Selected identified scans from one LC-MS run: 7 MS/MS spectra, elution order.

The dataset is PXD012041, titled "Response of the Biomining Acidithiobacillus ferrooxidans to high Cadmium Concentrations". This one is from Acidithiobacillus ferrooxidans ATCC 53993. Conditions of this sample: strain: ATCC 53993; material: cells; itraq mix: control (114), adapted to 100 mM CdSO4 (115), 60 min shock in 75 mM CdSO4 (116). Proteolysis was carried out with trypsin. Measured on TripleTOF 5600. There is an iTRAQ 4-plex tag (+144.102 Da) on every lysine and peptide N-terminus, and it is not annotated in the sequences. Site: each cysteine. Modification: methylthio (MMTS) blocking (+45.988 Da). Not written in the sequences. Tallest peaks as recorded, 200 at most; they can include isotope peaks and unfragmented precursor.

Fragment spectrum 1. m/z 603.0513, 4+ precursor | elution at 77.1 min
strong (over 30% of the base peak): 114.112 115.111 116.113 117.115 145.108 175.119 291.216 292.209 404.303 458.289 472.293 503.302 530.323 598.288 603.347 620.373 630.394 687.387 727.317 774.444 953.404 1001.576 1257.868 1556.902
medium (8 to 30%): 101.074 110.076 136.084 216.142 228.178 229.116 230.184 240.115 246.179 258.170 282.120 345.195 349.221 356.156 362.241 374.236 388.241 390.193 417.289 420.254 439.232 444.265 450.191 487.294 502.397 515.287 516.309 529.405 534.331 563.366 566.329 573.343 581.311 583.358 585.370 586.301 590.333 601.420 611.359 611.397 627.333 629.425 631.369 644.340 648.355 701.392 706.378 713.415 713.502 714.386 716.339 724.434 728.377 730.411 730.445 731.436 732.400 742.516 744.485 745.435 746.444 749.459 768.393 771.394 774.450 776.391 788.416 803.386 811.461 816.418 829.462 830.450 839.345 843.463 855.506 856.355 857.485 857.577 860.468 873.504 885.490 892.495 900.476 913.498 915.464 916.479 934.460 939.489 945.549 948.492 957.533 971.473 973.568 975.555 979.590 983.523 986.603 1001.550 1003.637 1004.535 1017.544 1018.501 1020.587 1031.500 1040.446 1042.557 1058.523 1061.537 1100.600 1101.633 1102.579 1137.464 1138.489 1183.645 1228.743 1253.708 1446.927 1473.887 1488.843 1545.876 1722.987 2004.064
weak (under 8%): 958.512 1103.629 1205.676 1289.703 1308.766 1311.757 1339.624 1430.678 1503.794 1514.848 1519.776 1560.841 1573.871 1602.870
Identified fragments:
- 116.113: tag reporter
- 114.112: tag reporter
- 117.115: tag reporter
- 115.111: tag reporter
- 145.108: whole tag
- 1001.576: b6
- 727.317: y5
- 953.404: y7
- 175.119: y1
- 856.355: y6
- 444.265: b5++
- 774.450: b4
- 450.191: y3-NH3
- 611.397: b3
- 1040.446: y8
Best candidate: KGHYLNVTAPSPEEMYER, fairly high
Mods: only the fixed ones; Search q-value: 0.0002

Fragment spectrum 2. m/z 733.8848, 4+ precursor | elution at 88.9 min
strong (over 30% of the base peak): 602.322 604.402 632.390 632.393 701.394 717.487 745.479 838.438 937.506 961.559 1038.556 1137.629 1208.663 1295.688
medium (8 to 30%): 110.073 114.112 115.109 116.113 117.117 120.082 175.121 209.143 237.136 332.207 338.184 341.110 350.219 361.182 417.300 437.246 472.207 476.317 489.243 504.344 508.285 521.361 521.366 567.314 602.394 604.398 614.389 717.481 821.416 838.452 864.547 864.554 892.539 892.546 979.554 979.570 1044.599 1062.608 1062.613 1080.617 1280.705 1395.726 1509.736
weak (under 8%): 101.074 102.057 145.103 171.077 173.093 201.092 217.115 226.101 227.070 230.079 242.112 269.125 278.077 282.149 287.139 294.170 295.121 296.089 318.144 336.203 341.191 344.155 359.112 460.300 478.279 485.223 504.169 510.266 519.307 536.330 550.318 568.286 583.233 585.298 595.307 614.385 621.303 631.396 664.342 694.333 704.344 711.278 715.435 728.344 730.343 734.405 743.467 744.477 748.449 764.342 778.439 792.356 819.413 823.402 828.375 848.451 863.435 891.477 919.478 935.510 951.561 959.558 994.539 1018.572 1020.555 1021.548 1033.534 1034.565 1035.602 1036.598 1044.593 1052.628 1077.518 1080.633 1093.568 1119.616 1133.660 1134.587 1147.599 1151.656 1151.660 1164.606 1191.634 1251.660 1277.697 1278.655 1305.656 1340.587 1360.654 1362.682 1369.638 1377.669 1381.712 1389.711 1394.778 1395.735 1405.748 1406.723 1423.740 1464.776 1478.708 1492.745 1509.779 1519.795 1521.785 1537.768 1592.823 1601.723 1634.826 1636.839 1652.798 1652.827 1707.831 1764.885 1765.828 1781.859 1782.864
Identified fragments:
- 1038.556: y9
- 745.479: b4
- 632.393: b3
- 602.322: y5
- 701.394: y6
- 1137.629: y10
- 961.559: b6-H2O
- 1208.663: y11
- 604.402: a3
- 1295.688: y12
- 937.506: y8
- 892.546: b5
- 717.481: a4
- 979.570: b6
- 864.547: a5
- 120.082: imm. F
- 437.246: internal VTVH
- 110.073: imm. H
- 361.182: y3
- 1280.705: b9
- 489.243: y4
- 117.117: tag reporter
- 114.112: tag reporter
- 116.113: tag reporter
- 838.452: y7
- 350.219: internal HVL
- 821.416: y7-NH3
- 1062.613: b7-H2O
- 175.121: y1
- 504.344: b2
- 115.109: tag reporter
- 472.207: y4-NH3
- 417.300: b1
- 336.203: internal VHV
- 585.298: y5-NH3
- 1277.697: y12-H2O
- 1119.616: y10-H2O
- 1021.548: y9-NH3
- 344.155: y3-NH3
- 1151.656: b8
- 1423.740: y13
- 614.385: b3-H2O
- 1492.745: b11-NH3
- 1406.723: y13-NH3
- 1395.735: b10
- 819.413: b12++
- 287.139: y2-NH3
- 1080.633: b7
- 1652.827: y15
- 1707.831: b13-NH3
- 173.093: internal TA
- 1191.634: y11-NH3
- 1052.628: a7
- 1509.779: b11
- 1278.655: y12-NH3
- 1020.555: y9-H2O
- 1133.660: b8-H2O
- 1781.859: y16
- 1519.795: y14-H2O
- 1634.826: y15-H2O
- 1405.748: y13-H2O
- 1782.864: y16 13C
Best candidate: KSQIFSTAEDNQSAVTVHVLQGER, high
Mods: only the fixed ones; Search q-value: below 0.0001; Protein: Chaperone protein DnaK (dnaK, B5ENA3); Taxon: Acidithiobacillus ferrooxidans

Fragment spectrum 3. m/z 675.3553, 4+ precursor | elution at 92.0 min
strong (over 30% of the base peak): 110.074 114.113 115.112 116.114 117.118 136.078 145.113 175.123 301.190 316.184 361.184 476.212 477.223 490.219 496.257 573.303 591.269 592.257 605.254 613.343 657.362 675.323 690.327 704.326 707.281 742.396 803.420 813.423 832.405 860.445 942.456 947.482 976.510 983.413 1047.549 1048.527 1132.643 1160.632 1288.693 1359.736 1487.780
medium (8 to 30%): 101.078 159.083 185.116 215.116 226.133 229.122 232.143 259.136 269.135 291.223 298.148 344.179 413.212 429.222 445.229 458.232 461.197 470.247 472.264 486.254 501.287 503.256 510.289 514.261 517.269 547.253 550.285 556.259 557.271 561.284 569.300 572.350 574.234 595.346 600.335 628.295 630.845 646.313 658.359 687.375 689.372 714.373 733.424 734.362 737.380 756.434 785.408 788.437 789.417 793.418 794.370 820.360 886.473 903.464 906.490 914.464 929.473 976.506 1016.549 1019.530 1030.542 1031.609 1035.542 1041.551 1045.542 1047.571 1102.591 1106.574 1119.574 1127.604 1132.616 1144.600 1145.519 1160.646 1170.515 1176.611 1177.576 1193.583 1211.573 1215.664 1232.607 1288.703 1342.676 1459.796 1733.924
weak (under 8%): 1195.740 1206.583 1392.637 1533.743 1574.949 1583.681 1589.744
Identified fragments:
- 947.482: y9
- 1288.693: b9
- 1047.549: b7
- 860.445: y8
- 361.184: b2
- 136.078: imm. Y
- 591.269: y5
- 976.510: b6
- 1048.527: y10
- 1487.780: b11
- 476.212: b3
- 117.118: tag reporter
- 1132.643: a8
- 114.113: tag reporter
- 116.114: tag reporter
- 605.254: b4
- 490.219: y4
- 1359.736: b10
- 803.420: y7
- 704.326: b5
- 115.112: tag reporter
- 929.473: y9-H2O
- 1160.646: b8
- 1047.571: y18++
- 232.143: b1
- 1211.573: y11
- 1045.542: b17-H2O++
- 785.408: y7-H2O
- 572.350: internal EVKA
- 1459.796: a11
- 1733.924: b13-H2O
- 1030.542: b7-NH3
- 1193.583: y11-H2O
Best candidate: SEDEVKAIQAQYTSGLVTEGER, fairly high
Mods: only the fixed ones; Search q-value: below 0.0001; Protein: DNA-directed RNA polymerase subunit beta' (rpoC, B7J461); Taxon: Acidithiobacillus ferrooxidans

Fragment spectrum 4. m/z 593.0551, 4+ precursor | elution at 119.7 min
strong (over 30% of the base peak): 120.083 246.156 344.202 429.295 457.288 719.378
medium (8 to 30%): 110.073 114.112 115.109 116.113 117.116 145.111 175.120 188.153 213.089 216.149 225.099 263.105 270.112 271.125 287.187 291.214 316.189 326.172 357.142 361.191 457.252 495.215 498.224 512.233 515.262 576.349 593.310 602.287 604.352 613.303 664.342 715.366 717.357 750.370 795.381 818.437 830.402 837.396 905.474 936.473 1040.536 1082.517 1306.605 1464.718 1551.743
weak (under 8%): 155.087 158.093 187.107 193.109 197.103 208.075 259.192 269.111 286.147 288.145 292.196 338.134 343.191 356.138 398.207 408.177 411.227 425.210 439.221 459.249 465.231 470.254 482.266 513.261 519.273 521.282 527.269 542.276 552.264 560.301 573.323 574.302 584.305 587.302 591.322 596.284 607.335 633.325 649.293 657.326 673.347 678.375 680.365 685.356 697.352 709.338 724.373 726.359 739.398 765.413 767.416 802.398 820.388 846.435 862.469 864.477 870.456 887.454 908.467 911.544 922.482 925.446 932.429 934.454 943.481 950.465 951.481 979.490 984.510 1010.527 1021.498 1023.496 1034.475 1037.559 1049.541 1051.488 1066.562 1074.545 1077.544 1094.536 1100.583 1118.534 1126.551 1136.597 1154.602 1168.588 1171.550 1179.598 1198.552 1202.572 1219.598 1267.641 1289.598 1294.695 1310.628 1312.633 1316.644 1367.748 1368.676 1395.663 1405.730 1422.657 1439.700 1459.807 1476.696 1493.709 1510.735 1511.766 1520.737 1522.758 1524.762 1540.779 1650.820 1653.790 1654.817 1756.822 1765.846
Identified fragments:
- 344.202: b3
- 246.156: y2
- 457.288: b4
- 719.378: b6
- 120.083: imm. F
- 429.295: a4
- 715.366: y7
- 1040.536: y10
- 602.287: y6
- 110.073: imm. H
- 116.113: tag reporter
- 117.116: tag reporter
- 225.099: internal SH
- 515.262: y5
- 216.149: b1
- 115.109: tag reporter
- 114.112: tag reporter
- 326.172: internal PLD
- 287.187: b2
- 1551.743: y14
- 604.352: b5
- 175.120: y1
- 188.153: a1
- 830.402: y8
- 664.342: y12++
- 1464.718: y13
- 905.474: b8
- 498.224: y5-NH3
- 818.437: b7
- 357.142: internal SGPD
- 1310.628: y12-NH3
- 425.210: internal HMR
- 356.138: internal SHM
- 158.093: y1-NH3
- 1650.820: y15
- 197.103: internal SH-CO
- 259.192: a2
- 1312.633: b11-NH3
- 1179.598: y11-NH3
- 887.454: b8-H2O
- 187.107: internal VS
- 943.481: y9
- 1765.846: y16
- 587.302: b10++
- 724.373: y13-NH3++
- 697.352: y7-H2O
- 1654.817: b14
- 1023.496: y10-NH3
- 1077.544: y20++
Best candidate: AAGLFDVSHMRPLDLSGPDAR, high
Mods: only the fixed ones; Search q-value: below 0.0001; Protein: aminomethyltransferase (gcvT, A0A2W1KRQ0); Taxon: Acidithiobacillus ferrooxidans

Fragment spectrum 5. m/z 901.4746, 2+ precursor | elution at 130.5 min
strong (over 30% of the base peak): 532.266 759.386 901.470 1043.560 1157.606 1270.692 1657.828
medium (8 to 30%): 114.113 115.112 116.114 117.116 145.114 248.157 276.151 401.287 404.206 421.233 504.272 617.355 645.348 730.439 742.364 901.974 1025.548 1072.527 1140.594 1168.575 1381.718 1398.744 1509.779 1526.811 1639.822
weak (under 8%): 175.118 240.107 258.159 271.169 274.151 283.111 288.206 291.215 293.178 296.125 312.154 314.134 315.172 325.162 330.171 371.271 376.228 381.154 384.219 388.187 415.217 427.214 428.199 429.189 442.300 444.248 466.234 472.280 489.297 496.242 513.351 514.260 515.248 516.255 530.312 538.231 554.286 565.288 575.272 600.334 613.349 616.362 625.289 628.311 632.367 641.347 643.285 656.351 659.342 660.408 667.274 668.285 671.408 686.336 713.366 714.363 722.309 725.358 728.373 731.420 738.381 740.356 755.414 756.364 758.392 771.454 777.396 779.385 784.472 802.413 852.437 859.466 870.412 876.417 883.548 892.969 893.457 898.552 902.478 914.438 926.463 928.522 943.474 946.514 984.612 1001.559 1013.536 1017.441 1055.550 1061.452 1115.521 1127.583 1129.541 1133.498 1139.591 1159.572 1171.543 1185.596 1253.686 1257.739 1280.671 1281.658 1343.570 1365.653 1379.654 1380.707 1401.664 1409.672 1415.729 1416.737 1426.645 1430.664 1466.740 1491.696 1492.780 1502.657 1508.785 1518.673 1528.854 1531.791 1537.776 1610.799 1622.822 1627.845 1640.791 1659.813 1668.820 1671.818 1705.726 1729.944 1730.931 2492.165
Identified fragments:
- 1043.560: y9
- 1157.606: y10
- 532.266: b3
- 759.386: b5
- 1270.692: y11
- 1526.811: y13
- 645.348: b4
- 730.439: y6
- 1398.744: y12
- 404.206: b2
- 117.116: tag reporter
- 617.355: y5
- 276.151: b1
- 421.233: y7-H2O++
- 504.272: a3
- 114.113: tag reporter
- 1509.779: y13-NH3
- 1140.594: y10-NH3
- 1381.718: y12-NH3
- 116.114: tag reporter
- 115.112: tag reporter
- 1025.548: y9-H2O
- 742.364: b5-NH3
- 1168.575: b9-NH3
- 248.157: a1
- 1072.527: b8
- 401.287: y3
- 946.514: y8
- 859.466: y7
- 600.334: y5-NH3
- 892.969: parent-NH3++
- 175.118: y1
- 643.285: internal PSEISE
- 943.474: b7
- 427.214: internal PSEI
- 288.206: y2
- 515.248: b3-NH3
- 296.125: internal PSE-H2O
- 1508.785: y13-H2O
- 928.522: y8-H2O
- 271.169: y2-NH3
- 314.134: internal PSE
- 1185.596: b9
- 514.260: b3-H2O
- 628.311: b4-NH3
- 1401.664: b11
- 1139.591: y10-H2O
- 926.463: b7-NH3
- 1253.686: y11-NH3
- 516.255: b3-NH3 13C
- 1610.799: b13-NH3
- 1627.845: b13
Best candidate: MQQLNPSEISELIR, high
Mods: only the fixed ones; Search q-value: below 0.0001; Protein: ATP synthase subunit alpha (atpA, B5ER44); Taxon: Acidithiobacillus ferrooxidans

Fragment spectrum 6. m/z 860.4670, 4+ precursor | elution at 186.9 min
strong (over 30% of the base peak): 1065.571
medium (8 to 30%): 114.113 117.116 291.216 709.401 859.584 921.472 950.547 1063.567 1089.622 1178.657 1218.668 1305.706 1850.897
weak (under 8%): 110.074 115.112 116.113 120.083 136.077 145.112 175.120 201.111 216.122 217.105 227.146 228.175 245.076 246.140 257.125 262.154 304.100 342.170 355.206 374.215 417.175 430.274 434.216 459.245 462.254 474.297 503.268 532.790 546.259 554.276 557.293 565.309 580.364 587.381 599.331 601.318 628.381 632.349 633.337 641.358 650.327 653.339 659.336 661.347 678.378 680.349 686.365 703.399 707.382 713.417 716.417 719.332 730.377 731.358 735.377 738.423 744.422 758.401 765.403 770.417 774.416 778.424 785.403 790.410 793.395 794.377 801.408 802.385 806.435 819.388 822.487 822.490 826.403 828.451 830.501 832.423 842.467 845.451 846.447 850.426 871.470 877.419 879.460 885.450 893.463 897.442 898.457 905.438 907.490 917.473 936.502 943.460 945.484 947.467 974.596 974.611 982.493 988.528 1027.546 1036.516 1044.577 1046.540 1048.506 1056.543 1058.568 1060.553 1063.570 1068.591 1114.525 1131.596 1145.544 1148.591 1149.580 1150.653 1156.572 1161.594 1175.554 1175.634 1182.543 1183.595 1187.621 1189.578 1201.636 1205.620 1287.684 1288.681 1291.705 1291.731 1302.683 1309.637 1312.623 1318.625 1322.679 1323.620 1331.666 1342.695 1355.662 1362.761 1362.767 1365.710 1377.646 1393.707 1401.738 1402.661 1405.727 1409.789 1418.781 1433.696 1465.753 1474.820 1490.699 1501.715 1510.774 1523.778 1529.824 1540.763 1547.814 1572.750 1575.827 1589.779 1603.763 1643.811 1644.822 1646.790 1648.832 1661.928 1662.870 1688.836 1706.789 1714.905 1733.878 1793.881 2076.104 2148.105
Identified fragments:
- 1065.571: b6
- 1178.657: b7
- 1305.706: y10
- 950.547: b5
- 1850.897: y15
- 709.401: b3
- 114.113: tag reporter
- 1089.622: y8
- 117.116: tag reporter
- 1218.668: y9
- 1418.781: y11
- 116.113: tag reporter
- 982.493: y16++
- 355.206: b3++
- 1362.767: b9
- 2148.105: y18
- 1291.731: b8
- 474.297: y4
- 1287.684: y10-H2O
- 1662.870: y13
- 115.112: tag reporter
- 1547.814: y12
- 580.364: b2
- 897.442: y14++
- 1150.653: a7
- 822.490: b4
- 136.077: imm. Y
- 1175.634: b18++
- 774.416: y12++
- 601.318: y9-NH3++
- 974.611: y7
- 765.403: y12-H2O++
- 1288.681: y10-H2O 13C
- 175.120: y1
- 587.381: y5
- 245.076: internal DE
- 417.175: internal LGMD
- 1044.577: y25+++
- 1201.636: y9-NH3
- 1793.881: y14
- 738.423: b10++
- 1058.568: b16-H2O++
- 1187.621: y20++
- 1401.738: y11-NH3
- 1644.822: y13-H2O
- 1365.710: y23++
- 1529.824: y12-H2O
Best candidate: YKELQDIIAILGMDELSEDDKLLVSR, high
Mods: only the fixed ones; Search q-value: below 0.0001; Protein: ATP synthase subunit beta (atpD, A0A2W1K1F3); Taxon: Acidithiobacillus ferrooxidans

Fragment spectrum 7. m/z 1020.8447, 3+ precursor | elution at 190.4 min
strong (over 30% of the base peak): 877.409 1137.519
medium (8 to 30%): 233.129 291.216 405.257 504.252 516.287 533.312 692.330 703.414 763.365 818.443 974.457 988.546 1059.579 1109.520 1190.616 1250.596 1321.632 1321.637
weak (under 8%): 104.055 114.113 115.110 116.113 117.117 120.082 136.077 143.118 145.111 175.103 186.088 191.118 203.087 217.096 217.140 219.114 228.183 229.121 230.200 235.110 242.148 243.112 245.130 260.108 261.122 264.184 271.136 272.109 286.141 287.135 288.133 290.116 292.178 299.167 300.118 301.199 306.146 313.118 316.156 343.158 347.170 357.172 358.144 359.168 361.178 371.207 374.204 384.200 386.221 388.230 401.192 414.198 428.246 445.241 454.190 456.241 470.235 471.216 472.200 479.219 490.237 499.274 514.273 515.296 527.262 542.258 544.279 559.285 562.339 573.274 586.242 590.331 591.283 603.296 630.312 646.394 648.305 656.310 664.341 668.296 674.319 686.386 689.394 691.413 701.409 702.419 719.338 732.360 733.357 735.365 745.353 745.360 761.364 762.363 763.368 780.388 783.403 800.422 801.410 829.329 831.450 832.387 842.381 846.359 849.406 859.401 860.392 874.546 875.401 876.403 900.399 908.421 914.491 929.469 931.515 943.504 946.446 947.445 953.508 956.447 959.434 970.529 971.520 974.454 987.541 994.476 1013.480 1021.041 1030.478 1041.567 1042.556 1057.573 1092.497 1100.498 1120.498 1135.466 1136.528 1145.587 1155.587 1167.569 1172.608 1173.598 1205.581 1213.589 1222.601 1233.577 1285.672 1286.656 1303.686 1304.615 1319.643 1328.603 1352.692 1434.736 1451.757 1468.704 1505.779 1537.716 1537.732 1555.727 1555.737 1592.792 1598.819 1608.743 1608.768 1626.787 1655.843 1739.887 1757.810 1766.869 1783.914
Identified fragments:
- 877.409: b7
- 1137.519: b9
- 1250.596: b10
- 703.414: y5
- 988.546: y8
- 974.457: b8
- 405.257: y2
- 1059.579: y9
- 516.287: y3-NH3
- 1109.520: a9
- 818.443: y6
- 1321.637: b11
- 533.312: y3
- 1190.616: y10
- 504.252: b3
- 291.216: y1
- 692.330: b5
- 374.204: internal PYL
- 674.319: b5-H2O
- 292.178: b1
- 586.242: internal PDSTAN
- 859.401: b7-H2O
- 931.515: y7
- 1303.686: y11
- 1120.498: b9-NH3
- 515.296: y3-H2O
- 261.122: internal PY
- 591.283: b4
- 117.117: tag reporter
- 1468.704: b12
- 971.520: y8-NH3
- 686.386: y5-NH3
- 116.113: tag reporter
- 114.113: tag reporter
- 388.230: y2-NH3
- 445.241: internal PYLA
- 1233.577: b10-NH3
- 1222.601: a10
- 115.110: tag reporter
- 646.394: y4
- 745.360: b6-H2O
- 1042.556: y9-NH3
- 801.410: y6-NH3
- 1434.736: y12
- 1173.598: y10-NH3
- 573.274: b4-H2O
- 860.392: b7-NH3
- 343.158: internal GLDG
- 1537.732: b13-H2O
- 1304.615: b11-NH3
- 245.130: internal ML
- 264.184: a1
- 1608.768: b14-H2O
- 472.200: internal PDSTA
- 290.116: internal SAM
- 1592.792: y14
- 763.368: b6
- 1555.727: b13
- 1505.779: y13
- 1626.787: b14
- 914.491: y7-NH3
- 357.172: internal AGLD
- 970.529: y8-H2O
- 1739.887: y15
- 953.508: y17-H2O++
- 1757.810: b15
- 1172.608: y10-H2O
- 300.118: internal PDS
- 1041.567: y9-H2O
- 800.422: y6-H2O
- 299.167: internal GIQ
- 956.447: b8-H2O
- 242.148: internal IQ
Best candidate: FPDSTANPYLAFSAMLMAGLDGIQNK, high
Mods: only the fixed ones; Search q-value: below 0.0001; Protein: Glutamine synthetase (glnA, P07804); Taxon: Acidithiobacillus ferrooxidans
Another precursor seems to contribute: LQGFVESFDQFVVLLR (2+), giving b4 590.331, y7 874.546, b9 1167.569, y15 1783.914